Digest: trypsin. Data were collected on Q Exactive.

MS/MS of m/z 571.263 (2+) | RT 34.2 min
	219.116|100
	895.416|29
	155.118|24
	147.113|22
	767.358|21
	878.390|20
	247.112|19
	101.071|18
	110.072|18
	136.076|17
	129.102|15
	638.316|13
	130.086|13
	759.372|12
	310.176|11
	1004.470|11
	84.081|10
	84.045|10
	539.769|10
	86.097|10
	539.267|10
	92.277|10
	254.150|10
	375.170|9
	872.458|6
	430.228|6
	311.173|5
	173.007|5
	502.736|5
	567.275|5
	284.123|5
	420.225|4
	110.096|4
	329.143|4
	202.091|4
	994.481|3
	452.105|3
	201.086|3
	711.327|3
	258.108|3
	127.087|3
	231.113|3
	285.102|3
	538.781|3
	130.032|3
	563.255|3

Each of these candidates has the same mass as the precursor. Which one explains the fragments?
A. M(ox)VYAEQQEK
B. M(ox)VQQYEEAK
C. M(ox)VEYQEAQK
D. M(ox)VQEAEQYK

D - M(ox)VQEAEQYK. How many b and y ions match? 4 for A, 6 for B, 4 for C and 9 for D.

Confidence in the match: confident
Ions assigned: imm(E-H2O) = 84.045 | imm(K-NH3) = 84.081 | imm(Q) = 101.071 | y1-H2O = 129.102 | y1-NH3 = 130.086 | imm(Y) = 136.076 | y1 = 147.113 | internal EA = 201.086 | a2 = 219.116 | b2 = 247.112 | internal QE = 258.108 | y2 = 310.176 | b3-CH4SO = 311.173 | internal QEA = 329.143 | b3 = 375.170 | y3-H2O = 420.225 | prec-CH4SO²⁺ = 539.267 | prec-CH4SO²⁺+i = 539.769 | y4 = 567.275 | y5 = 638.316 | y6 = 767.358 | y7-NH3 = 878.390 | y7 = 895.416 | y8 = 994.481